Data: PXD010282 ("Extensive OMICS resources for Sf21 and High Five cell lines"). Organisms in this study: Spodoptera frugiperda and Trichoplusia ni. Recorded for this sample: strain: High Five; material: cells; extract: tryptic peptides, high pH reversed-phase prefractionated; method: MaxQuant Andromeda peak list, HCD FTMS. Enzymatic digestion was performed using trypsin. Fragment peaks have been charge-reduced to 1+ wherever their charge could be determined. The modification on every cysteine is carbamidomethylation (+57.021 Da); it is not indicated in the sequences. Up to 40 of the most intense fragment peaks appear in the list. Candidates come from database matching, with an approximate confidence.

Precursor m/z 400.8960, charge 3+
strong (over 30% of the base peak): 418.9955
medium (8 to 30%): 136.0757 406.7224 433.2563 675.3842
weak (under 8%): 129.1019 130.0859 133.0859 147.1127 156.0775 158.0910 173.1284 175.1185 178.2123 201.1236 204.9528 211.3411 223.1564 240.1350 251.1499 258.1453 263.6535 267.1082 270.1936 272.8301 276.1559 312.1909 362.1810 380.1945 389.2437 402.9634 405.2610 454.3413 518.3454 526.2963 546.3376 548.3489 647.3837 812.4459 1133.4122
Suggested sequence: RLYIEHLEK
Confidence in the match: 99%
Modified residues: none | Molecular formula: C55H89N15O15 | Calculated monoisotopic mass: 1199.6663 Da | Precursor mass error: -0.1 ppm | Explained intensity: 45% | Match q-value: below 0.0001 | Precursor neutral mass: 1199.666 Da | Order not fixed by the main ion series: R1-L2
What each peak is: 147.1127 (y(1)), 276.1559 (y(2)), 389.2437 (y(3)), 526.2963 (y(4)), 263.6535 (y(4)++), 270.1936 (b(2)), 433.2563 (b(3)), 546.3376 (b(4)), 675.3842 (b(5)), 812.4459 (b(6)), 406.7224 (b(6)++), 129.1019 (y(1)-H2O), 130.0859 (y(1)-NH3), 258.1453 (y(2)-H2O), 405.2610 (a(3)), 518.3454 (a(4)), 647.3837 (a(5)), 362.1810 (int. IEH-H2O), 380.1945 (int. IEH), 136.0757 (imm. Y)